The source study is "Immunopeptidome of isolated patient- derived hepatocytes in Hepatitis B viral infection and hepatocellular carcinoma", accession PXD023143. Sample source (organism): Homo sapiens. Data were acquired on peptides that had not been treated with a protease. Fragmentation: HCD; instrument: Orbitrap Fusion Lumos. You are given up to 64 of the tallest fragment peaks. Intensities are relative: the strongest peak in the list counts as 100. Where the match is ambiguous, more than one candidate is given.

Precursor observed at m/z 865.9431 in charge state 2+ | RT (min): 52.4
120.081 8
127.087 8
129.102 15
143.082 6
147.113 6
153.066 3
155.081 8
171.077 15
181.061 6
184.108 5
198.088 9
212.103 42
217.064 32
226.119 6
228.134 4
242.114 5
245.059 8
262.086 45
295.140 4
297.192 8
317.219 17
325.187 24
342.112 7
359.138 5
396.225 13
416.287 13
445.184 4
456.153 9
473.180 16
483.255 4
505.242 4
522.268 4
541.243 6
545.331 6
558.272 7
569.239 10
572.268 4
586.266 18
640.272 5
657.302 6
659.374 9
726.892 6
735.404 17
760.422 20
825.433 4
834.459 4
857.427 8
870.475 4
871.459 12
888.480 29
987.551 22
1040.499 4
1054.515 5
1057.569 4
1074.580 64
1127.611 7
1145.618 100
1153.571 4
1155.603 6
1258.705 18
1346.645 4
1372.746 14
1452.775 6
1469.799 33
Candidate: M[Oxidation]NPNIASVQTNEVGLK 0.99
Theoretical neutral mass: 1729.8669 Da
Error: +2.7 ppm
Bonds covered: 13 of 15
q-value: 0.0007
From protein: Carbamoyl-phosphate synthase [ammonia], mitochondrial (CPS1, P31327)
Location: 462-477
Measured neutral mass: 1729.872 Da
Order not fixed by the main ion series: M1-N2, G14-L15
What each peak is: 129.102 is y1-H2O, 147.113 is y1, 184.108 is int. NP-CO, 198.088 is b2-CH4SO, 212.103 is int. NP, 228.134 is int. NI, 245.059 is b2-NH3, 262.086 is b2, 295.140 is b3-CH4SO, 317.219 is y3, 325.187 is int. PNI, 342.112 is b3-NH3, 359.138 is b3, 396.225 is int. PNIA, 416.287 is y4, 445.184 is a4, 456.153 is b4-NH3, 473.180 is b4, 483.255 is int. PNIAS, 522.268 is b5-CH4SO, 545.331 is y5, 558.272 is a5, 569.239 is b5-NH3, 586.266 is b5, 640.272 is b6-NH3, 657.302 is b6, 659.374 is y6, 726.892 is y14-NH3 2+, 735.404 is y14 2+, 760.422 is y7, 857.427 is p-NH3 2+, 870.475 is y8-H2O, 871.459 is y8-NH3, 888.480 is y8, 987.551 is y9, 1074.580 is y10, 1127.611 is y11-H2O, 1145.618 is y11, 1258.705 is y12, 1372.746 is y13, 1452.775 is y14-NH3, 1469.799 is y14